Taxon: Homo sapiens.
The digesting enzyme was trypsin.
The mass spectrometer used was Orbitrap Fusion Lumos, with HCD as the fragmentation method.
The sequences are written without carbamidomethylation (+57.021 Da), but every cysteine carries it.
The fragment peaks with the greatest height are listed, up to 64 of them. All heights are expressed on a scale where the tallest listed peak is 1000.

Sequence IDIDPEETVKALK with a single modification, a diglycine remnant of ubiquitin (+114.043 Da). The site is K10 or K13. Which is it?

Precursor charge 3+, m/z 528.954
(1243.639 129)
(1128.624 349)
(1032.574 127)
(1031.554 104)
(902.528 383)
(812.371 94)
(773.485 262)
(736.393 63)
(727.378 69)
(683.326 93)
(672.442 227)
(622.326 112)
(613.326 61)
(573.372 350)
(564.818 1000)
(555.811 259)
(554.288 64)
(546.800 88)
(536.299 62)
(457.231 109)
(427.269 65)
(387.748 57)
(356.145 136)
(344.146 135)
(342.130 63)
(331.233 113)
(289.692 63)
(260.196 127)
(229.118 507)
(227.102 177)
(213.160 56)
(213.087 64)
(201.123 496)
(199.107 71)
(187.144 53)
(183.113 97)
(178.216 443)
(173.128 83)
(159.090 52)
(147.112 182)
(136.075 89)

The residue carrying it is K10: IDIDPEETVK[GG]ALK. On the basis of y1 at 147.112, y2 at 260.196 and y3 at 331.233, the site that fits is K10, not K13.

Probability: 99%
Interpreted peaks:
147.112,y1
199.107,int(PE-28)
201.123,a2
213.087,int(DP)
227.102,int(PE)
229.118,b2
260.196,y2
331.233,y3
342.130,int(DPE)
344.146,int(DID)
356.145,int(PEE)
427.269,int(K[GG]AL)
457.231,b4
554.288,b5
555.811,y9-18^2+
564.818,y9^2+
573.372,y4
613.326,y10-18^2+
622.326,y10^2+
672.442,y5
683.326,b6
727.378,y12-18^2+
736.393,y12^2+
773.485,y6
812.371,b7
902.528,y7
1031.554,y8
1128.624,y9
1243.639,y10